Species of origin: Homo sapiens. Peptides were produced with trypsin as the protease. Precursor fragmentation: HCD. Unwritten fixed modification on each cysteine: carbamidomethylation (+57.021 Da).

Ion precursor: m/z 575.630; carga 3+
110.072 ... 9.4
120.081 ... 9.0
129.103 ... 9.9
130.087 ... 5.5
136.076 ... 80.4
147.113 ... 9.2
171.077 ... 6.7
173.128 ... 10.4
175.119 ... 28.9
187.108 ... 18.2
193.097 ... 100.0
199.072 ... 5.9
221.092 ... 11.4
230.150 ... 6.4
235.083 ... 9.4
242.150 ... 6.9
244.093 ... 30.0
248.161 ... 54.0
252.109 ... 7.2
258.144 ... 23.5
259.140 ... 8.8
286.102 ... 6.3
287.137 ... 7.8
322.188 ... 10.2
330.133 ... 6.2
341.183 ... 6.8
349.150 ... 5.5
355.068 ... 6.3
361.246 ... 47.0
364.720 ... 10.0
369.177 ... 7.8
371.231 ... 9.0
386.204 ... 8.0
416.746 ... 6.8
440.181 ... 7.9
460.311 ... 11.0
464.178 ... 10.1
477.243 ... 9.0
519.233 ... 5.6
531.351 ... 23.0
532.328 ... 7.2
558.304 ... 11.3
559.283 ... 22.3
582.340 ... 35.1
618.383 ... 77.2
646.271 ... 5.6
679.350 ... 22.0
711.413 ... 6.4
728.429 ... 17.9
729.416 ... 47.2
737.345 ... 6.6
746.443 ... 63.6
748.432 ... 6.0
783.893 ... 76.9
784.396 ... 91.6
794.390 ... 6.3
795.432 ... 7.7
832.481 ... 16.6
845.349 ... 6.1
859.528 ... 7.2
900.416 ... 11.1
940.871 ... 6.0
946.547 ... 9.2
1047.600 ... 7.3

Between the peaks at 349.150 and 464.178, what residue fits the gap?
Observed 115.028, residue mass 115.027, matched to aspartate (D).

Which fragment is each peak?
y1 (147.113), y2 (248.161), y3 (361.246), y4 (460.311), y5 (531.351), y6 (618.383), y7 (746.443), y8 (859.528), y9 (946.547), y10 (1047.600), b2 (221.092), b3 (349.150), b4 (464.178), y1-H2O (129.103), y1-NH3 (130.087), y2-H2O (230.150), y7-H2O (728.429), y7-NH3 (729.416), y7-H2O++ (364.720), a2 (193.097), internal-LQ (242.150), internal-QD (244.093), internal-SAV (258.144), internal-QSA (287.137), internal-DVD (330.133), internal-SAVI (371.231), internal-QSAV (386.204), immonium Y (136.076)

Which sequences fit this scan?
GYQDVDTSLQSAVITK - 99%

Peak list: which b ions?
b2, b3 and b4.

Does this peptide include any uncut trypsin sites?
It has none.

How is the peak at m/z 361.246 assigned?
The peak at m/z 361.246 is y3: the last 3 residues (ITK), charge 1+.